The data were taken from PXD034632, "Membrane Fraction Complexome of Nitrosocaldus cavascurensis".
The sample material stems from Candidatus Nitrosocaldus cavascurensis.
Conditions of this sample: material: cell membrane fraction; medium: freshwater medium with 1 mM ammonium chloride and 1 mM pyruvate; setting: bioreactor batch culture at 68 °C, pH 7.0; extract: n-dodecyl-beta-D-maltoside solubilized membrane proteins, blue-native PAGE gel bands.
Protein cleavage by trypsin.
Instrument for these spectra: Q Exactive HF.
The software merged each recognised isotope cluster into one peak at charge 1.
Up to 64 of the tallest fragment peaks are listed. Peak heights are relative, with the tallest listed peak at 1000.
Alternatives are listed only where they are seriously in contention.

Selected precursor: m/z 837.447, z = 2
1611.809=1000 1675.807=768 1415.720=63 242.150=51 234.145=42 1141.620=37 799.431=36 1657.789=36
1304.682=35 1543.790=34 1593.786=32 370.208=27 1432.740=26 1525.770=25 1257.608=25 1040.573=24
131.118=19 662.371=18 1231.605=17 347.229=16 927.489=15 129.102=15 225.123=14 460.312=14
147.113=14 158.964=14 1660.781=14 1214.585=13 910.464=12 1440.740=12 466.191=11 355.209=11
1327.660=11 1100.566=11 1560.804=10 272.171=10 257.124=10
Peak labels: 1415.720 -> y12-17, 242.150 -> b2, 234.145 -> y2, 1141.620 -> y10, 799.431 -> y7, 1304.682 -> y11, 370.208 -> b3, 1432.740 -> y12, 1040.573 -> y9, 662.371 -> y6, 347.229 -> y3, 927.489 -> y8, 129.102 -> y1-18, 225.123 -> b2-17, 460.312 -> y4, 147.113 -> y1, 1214.585 -> b10, 910.464 -> y8-17, 1440.740 -> b12, 1327.660 -> b11, 1560.804 -> y13
Sequence: IQQYTLQHSDILSK
Confidence: high
Could also be: none close
Modifications: none
Monoisotopic mass: 1672.8784 Da
Intensity explained: 20%
Protein match: Uncharacterized protein (NCAV_0122, A0A2K5ANV6)
Location: 359-372